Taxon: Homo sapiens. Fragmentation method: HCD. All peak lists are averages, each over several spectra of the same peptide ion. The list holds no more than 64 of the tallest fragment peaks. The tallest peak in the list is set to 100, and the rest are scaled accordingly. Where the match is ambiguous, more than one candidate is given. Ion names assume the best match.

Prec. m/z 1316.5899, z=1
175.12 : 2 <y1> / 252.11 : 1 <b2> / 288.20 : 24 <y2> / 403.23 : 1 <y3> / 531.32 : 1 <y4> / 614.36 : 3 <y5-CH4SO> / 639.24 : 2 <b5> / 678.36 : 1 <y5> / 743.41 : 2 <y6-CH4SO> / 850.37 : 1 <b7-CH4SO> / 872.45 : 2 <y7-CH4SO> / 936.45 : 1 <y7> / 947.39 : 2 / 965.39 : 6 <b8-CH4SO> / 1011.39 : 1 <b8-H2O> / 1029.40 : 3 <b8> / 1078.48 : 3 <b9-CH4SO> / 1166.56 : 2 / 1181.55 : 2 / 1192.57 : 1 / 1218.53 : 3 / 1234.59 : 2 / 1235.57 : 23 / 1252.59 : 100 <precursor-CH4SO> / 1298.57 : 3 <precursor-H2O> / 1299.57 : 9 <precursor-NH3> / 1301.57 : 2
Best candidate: NHEEEM(ox)KDLR, secure
Modifications: oxidation on M6
Formula: C52H85N17O21S
Monoisotopic mass: 1315.5827 Da
Matched intensity: 82%
Backbone bonds with an ion: 7 of 9
Taxon: Homo sapiens